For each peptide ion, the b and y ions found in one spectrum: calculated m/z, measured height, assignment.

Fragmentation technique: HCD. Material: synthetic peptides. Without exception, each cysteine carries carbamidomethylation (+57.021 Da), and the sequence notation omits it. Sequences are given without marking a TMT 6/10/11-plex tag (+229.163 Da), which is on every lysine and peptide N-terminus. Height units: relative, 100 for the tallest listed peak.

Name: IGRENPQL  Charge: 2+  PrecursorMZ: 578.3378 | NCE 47
	343.254 = 100% "b1"
	357.213 = 97% "y3"
	400.235 = 36% "b5²⁺"
	813.421 = 36% "y7"
	343.213 = 34% "b4²⁺"
	448.761 = 30% "b6²⁺"
	685.419 = 28% "b4"
	260.160 = 23% "y2"
	799.462 = 21% "b5"
	132.102 = 15% "y1"
	556.377 = 15% "b3"
	512.790 = 13% "b7²⁺"
	756.400 = 13% "y6"
	471.256 = 11% "y4"

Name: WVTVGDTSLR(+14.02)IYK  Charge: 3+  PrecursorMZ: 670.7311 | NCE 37
	562.355 = 100% "y7²⁺"
	416.250 = 40% "b1"
	797.972 = 40% "y12²⁺"
	539.339 = 38% "y2"
	652.423 = 35% "y3"
	887.482 = 35% "b6"
	748.438 = 30% "y11²⁺"
	515.318 = 25% "b2"
	376.276 = 24% "y1"
	616.366 = 18% "b3"
	648.380 = 12% "y9²⁺"
	715.434 = 12% "b4"
	697.914 = 9% "y10²⁺"
	1075.562 = 7% "b8"
	679.885 = 6% "b10²⁺"
	772.456 = 6% "b5"
	1295.752 = 6% "y9"
	988.530 = 5% "b7"
	1188.646 = 5% "b9"
	1495.868 = 5% "y11"
	1394.820 = 4% "y10"
	411.774 = 3% "y4²⁺"
	511.832 = 3% "y6²⁺"
	619.869 = 3% "y8²⁺"
	817.959 = 3% "b12²⁺"

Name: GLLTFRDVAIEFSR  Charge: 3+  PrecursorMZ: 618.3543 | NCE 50
	400.276 = 100% "b2"
	175.119 = 82% "y1"
	513.360 = 71% "b3"
	287.192 = 55% "b1"
	516.806 = 50% "b7²⁺"
	614.407 = 41% "b4"
	409.219 = 30% "y3"
	821.452 = 23% "y7"
	722.383 = 20% "y6"
	566.340 = 18% "b8²⁺"
	262.151 = 16% "y2"
	538.262 = 14% "y4"
	601.858 = 12% "b9²⁺"
	651.346 = 11% "y5"
	761.476 = 11% "b5"
	936.479 = 11% "y8"
	1131.672 = 7% "b8"
	459.292 = 5% "b6²⁺"
	1032.604 = 4% "b7"
	658.400 = 2% "b10²⁺"
	1202.709 = 2% "b9"

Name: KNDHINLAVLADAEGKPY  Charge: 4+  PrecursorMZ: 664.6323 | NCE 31
	682.906 = 100% "b8²⁺"
	732.440 = 96% "b9²⁺"
	279.134 = 86% "y2"
	455.607 = 70% "b8³⁺"
	647.388 = 37% "b7²⁺"
	488.629 = 35% "b9³⁺"
	431.927 = 32% "b7³⁺"
	693.413 = 32% "y4"
	793.132 = 26% "b16³⁺"
	590.846 = 23% "b6²⁺"
	788.982 = 21% "b10²⁺"
	588.345 = 19% "b12³⁺"
	394.233 = 18% "b6³⁺"
	533.824 = 14% "b5²⁺"
	882.014 = 14% "b12²⁺"
	408.753 = 12% "b3²⁺"
	822.456 = 11% "y5"
	824.501 = 11% "b11²⁺"
	477.282 = 9% "b4²⁺"
	526.324 = 9% "b10³⁺"
	893.493 = 7% "y6"
	636.392 = 5% "y3"
	816.498 = 5% "b3"
	917.533 = 5% "b13²⁺"
	1008.520 = 5% "y7"
	182.081 = 4% "y1"
	550.003 = 4% "b11³⁺"
	612.024 = 2% "b13³⁺"
	1010.565 = 2% "b15²⁺"
	1079.557 = 2% "y8"

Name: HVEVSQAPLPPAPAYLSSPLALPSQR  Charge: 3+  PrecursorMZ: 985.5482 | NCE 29
	882.986 = 100% "y17²⁺"
	1190.673 = 64% "b9"
	980.536 = 55% "b7"
	1499.822 = 36% "y14"
	881.520 = 28% "y8"
	1055.584 = 27% "y10"
	490.772 = 25% "b7²⁺"
	487.262 = 24% "y4"
	909.499 = 20% "b6"
	1764.964 = 18% "y17"
	694.409 = 15% "b4"
	968.552 = 15% "y9"
	1667.911 = 15% "y16"
	1168.668 = 14% "y11"
	455.253 = 13% "b6²⁺"
	595.340 = 12% "b3"
	1077.589 = 11% "b8"
	539.298 = 9% "b8²⁺"
	1331.732 = 9% "y12"
	1455.816 = 8% "b12"
	781.441 = 7% "b5"
	1570.859 = 7% "y15"
	367.229 = 6% "b1"
	466.298 = 6% "b2"
	595.840 = 6% "b9²⁺"
	600.346 = 6% "y5"
	785.933 = 6% "y15²⁺"
	347.708 = 5% "b4²⁺"
	644.367 = 5% "b10²⁺"
	671.383 = 5% "y6"
	750.414 = 4% "y14²⁺"
	175.119 = 3% "y1"
	728.411 = 3% "b12²⁺"
	1402.769 = 3% "y13"
	298.174 = 2% "b3²⁺"
	391.224 = 2% "b5²⁺"
	441.264 = 2% "y8²⁺"
	692.893 = 2% "b11²⁺"
	784.468 = 2% "y7"
	834.459 = 2% "y16²⁺"
	950.530 = 2% "b16²⁺"

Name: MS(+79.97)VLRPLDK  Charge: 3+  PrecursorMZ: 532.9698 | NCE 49
	376.276 = 100% "y1"
	701.440 = 56% "y4"
	491.303 = 53% "y2"
	361.211 = 30% "b1"
	604.387 = 28% "y3"
	535.350 = 8% "y7²⁺"
	351.223 = 6% "y4²⁺"
	429.274 = 5% "y5²⁺"
	485.816 = 3% "y6²⁺"
	528.209 = 2% "b2"

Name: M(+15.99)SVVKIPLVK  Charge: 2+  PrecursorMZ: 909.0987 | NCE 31
	685.481 = 100% "y4"
	1132.716 = 44% "b6"
	376.276 = 41% "y1"
	798.565 = 25% "y5"
	721.464 = 20% "b9²⁺"
	1019.632 = 20% "b5"
	1155.823 = 17% "y6"
	1254.891 = 16% "y7"
	475.344 = 14% "y2"
	1441.922 = 13% "b9"
	721.000 = 12% "y9²⁺"
	563.306 = 11% "b3"
	566.862 = 9% "b6²⁺"
	662.374 = 9% "b4"
	671.930 = 9% "b8²⁺"
	377.206 = 8% "b1"
	627.949 = 8% "y7²⁺"
	677.484 = 8% "y8²⁺"
	1440.992 = 8% "y9"
	578.415 = 6% "y6²⁺"
	1342.853 = 5% "b8"
	1353.960 = 5% "y8"
	464.238 = 4% "b2"
	510.320 = 2% "b5²⁺"
	588.428 = 2% "y3"

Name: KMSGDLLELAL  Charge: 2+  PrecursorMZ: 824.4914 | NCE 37
	489.278 = 100% "b5²⁺"
	666.883 = 65% "b8²⁺"
	545.820 = 46% "b6²⁺"
	602.362 = 41% "b7²⁺"
	977.549 = 9% "b5"
	723.426 = 7% "b9²⁺"
	203.139 = 5% "y2"
	587.428 = 4% "b1"
	1090.633 = 4% "b6"
	132.102 = 3% "y1"
	1332.760 = 3% "b8"
	1203.717 = 2% "b7"
	718.469 = 1% "b2"